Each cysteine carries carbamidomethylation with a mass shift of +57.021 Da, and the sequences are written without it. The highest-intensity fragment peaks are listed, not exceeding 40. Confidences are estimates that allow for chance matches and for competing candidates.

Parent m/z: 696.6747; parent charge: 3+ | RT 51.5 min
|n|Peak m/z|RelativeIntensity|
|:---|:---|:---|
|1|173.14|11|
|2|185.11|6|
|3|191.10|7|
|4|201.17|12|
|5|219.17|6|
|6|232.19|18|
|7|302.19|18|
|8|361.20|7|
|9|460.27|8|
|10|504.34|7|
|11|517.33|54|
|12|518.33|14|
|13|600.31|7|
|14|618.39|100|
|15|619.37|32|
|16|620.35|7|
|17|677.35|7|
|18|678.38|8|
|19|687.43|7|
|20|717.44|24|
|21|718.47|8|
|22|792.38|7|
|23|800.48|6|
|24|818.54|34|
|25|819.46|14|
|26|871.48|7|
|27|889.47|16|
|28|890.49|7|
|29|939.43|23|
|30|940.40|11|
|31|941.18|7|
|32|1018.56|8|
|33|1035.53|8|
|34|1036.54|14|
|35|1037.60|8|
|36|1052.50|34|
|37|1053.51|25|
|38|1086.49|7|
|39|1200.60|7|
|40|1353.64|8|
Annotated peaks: 232.19 -> y2 +GR, 361.20 -> y3 +E, 460.27 -> y4 +V, 517.33 -> y5 +G, 618.39 -> y6 +T, 717.44 -> y7 +V, 818.54 -> y8 +T, 889.47 -> y9 +A, 1036.54 -> y10 +F, 677.35 -> b6, 792.38 -> b7 +D, 939.43 -> b8 +F, 1052.50 -> b9 +I, 800.48 -> y8-H2O, 871.48 -> y9-H2O, 1018.56 -> y10-H2O, 1035.53 -> b9-NH3, 1353.64 -> b12-H2O, 518.33 -> y5 13C, 619.37 -> y6 13C, 718.47 -> y7 13C, 819.46 -> y8 13C, 890.49 -> y9 13C, 940.40 -> b8 13C, 1037.60 -> y10 13C, 1053.51 -> b9 13C
Call: DNGDFKDFIFATVTGVEGR
Match confidence: 0.98
Modified residues: none; Monoisotopic mass: 2086.9960 Da; Share of listed intensity explained: 81%; Source protein: Uncharacterized protein (Nmar_0373, A9A570); Residues: 19-37; Protein's organism: Nitrosopumilus maritimus; Residues whose order the peaks leave open: D1-K6, G18-R19

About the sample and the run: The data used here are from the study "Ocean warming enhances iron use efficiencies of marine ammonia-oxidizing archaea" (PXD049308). The sample under study is from Nitrosopumilus maritimus SCM1. The study asks how growth temperature and iron availability interact to shape iron requirements and iron use efficiency in the marine ammonia-oxidizing archaeon Nitrosopumilus maritimus SCM1. Cultures were grown at 23, 27 and 32 °C under low-iron (250 nM) and high-iron (1.25 µM) conditions, and whole-cell proteomes were compared. The sample: strain: SCM1; material: whole cells; medium: trace metal clean medium with 1 mM ammonia. The protease here was trypsin. The instrument in this experiment was Orbitrap Fusion. Expect fragment mass errors of up to 0.5 m/z.